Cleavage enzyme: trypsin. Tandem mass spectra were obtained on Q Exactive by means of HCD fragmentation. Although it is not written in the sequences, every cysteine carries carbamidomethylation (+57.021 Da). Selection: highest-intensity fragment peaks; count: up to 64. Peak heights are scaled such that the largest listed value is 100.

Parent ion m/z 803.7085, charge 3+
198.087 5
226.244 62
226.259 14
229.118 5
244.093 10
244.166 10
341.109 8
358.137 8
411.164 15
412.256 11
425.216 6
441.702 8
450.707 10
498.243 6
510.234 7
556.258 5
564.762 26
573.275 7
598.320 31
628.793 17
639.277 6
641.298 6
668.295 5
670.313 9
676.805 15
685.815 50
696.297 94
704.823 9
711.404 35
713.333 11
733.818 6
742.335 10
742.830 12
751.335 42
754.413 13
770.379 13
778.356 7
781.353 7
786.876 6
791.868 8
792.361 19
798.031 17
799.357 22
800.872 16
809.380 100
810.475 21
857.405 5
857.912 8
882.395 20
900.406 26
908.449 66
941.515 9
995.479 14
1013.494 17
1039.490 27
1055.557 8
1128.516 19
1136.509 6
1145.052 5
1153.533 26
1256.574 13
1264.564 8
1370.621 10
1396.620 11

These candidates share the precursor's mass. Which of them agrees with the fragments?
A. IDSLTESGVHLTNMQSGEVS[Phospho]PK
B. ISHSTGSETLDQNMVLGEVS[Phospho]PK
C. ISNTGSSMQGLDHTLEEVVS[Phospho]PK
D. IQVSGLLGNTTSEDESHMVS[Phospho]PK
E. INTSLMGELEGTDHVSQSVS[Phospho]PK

Candidate B: ISHSTGSETLDQNMVLGEVS[Phospho]PK.

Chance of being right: 99%
Assignments:
244.166 → y2
411.164 → y3
510.234 → y4
639.277 → y5
696.297 → y6
809.380 → y7
908.449 → y8
1039.490 → y9
1153.533 → y10
641.298 → y11++
1396.620 → y12
425.216 → b4
670.313 → b7
799.357 → b8
900.406 → b9
450.707 → b9++
1013.494 → b10
1128.516 → b11
564.762 → b11++
1256.574 → b12
628.793 → b12++
1370.621 → b13
685.815 → b13++
751.335 → b14++
800.872 → b15++
857.405 → b16++
412.256 → y4-H3PO4
598.320 → y6-H3PO4
711.404 → y7-H3PO4
792.361 → y7-NH3
810.475 → y8-H3PO4
941.515 → y9-H3PO4
1055.557 → y10-H3PO4
1136.509 → y10-NH3
1264.564 → y11-NH3
781.353 → b8-H2O
882.395 → b9-H2O
441.702 → b9-H2O++
995.479 → b10-H2O
498.243 → b10-H2O++
676.805 → b13-H2O++
742.335 → b14-H2O++
791.868 → b15-H2O++
798.031 → precursor-NH3+++
229.118 → int LD
244.093 → int DQ
358.137 → int DQN
742.830 → b14-H2O++ isotope
857.912 → b16++ isotope